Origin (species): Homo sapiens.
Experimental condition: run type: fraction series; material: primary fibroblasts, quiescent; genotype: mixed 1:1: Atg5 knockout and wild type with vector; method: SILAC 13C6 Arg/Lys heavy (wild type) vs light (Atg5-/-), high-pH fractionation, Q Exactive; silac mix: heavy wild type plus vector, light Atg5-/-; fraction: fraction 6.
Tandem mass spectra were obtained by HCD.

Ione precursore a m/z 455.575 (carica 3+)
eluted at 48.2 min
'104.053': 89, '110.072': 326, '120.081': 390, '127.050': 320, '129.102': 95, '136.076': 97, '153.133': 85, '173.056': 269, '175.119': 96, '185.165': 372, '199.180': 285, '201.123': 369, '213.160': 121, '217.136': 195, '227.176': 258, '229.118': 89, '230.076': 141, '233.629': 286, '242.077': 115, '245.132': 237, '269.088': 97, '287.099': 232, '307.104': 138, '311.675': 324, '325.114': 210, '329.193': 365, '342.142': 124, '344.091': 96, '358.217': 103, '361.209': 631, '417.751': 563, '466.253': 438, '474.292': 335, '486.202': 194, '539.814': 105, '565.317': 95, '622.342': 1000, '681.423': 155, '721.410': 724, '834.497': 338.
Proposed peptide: GN(+0.98)NMLLVGVHGPR (very likely, 95%); or GNN(+0.98)MLLVGVHGPR (long shot, 5%)
Calculated monoisotopic mass: 1363.7031 Da
Protein: Filamin-A (FLNA, P21333)
Residues: 2586-2598
Observed mass: 1363.703 Da
Order not fixed by the main ion series: G1-N2, G11-P12
Peaks accounted for under the best match:
'104.053': 89 <M immonium>, '110.072': 326 <H immonium>, '120.081': 390 <n/a>, '127.050': 320 <n/a>, '129.102': 95 <n/a>, '136.076': 97 <n/a>, '153.133': 85 <n/a>, '173.056': 269 <b2>, '175.119': 96 <y1>, '185.165': 372 <int(LV-CO)>, '199.180': 285 <int(LL-CO)>, '201.123': 369 <n/a>, '213.160': 121 <int(LV)>, '217.136': 195 <int(ML-CO)>, '227.176': 258 <int(LL)>, '229.118': 89 <n/a>, '230.076': 141 <int(N(+0.98)N)>, '233.629': 286 <y4^2>, '242.077': 115 <n/a>, '245.132': 237 <int(ML)>, '269.088': 97 <b3-H2O>, '287.099': 232 <b3>, '307.104': 138 <n/a>, '311.675': 324 <y6^2>, '325.114': 210 <n/a>, '329.193': 365 <y3>, '342.142': 124 <n/a>, '344.091': 96 <n/a>, '358.217': 103 <int(MLL)>, '361.209': 631 <y7^2>, '417.751': 563 <y8^2>, '466.253': 438 <y4>, '474.292': 335 <y9^2>, '486.202': 194 <n/a>, '539.814': 105 <y10^2>, '565.317': 95 <y5>, '622.342': 1000 <y6>, '681.423': 155 <n/a>, '721.410': 724 <y7>, '834.497': 338 <y8>.